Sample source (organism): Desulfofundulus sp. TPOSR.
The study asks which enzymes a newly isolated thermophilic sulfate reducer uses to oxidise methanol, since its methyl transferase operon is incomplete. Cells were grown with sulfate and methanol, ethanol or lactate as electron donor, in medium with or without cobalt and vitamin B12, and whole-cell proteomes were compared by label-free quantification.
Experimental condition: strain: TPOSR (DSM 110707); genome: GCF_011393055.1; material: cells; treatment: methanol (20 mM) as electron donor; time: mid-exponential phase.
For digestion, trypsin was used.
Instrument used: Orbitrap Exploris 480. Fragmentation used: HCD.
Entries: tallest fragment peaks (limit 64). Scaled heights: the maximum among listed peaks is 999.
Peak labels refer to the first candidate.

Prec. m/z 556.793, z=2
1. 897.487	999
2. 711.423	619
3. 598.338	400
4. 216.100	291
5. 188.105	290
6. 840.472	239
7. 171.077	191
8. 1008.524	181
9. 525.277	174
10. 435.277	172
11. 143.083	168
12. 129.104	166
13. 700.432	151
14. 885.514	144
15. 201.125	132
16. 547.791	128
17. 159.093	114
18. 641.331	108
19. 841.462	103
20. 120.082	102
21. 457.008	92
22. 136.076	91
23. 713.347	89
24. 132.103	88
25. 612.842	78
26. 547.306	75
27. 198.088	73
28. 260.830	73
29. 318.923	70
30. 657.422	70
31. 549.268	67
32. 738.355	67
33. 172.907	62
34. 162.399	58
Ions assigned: 897.49 [y7] | 711.42 [y5] | 598.34 [y4] | 216.10 [b2] | 188.11 [a2] | 840.47 [y6] | 435.28 [y3] | 547.79 [p-H2O(2+)] | 120.08 [immonium F] | 136.08 [immonium Y] | 198.09 [b2-H2O]
Rank 1: NTGELYRLF
Confidence: 0.99
Calculated monoisotopic mass: 1111.5662 Da
Matched intensity: 57%
Protein: Oligosaccharide amylase (SAMN02745219_01329, A0A1M6EYI8)
Residues: 25-33
Precursor neutral mass: 1111.571 Da
Order not fixed by the main ion series: N1-T2, R7-F9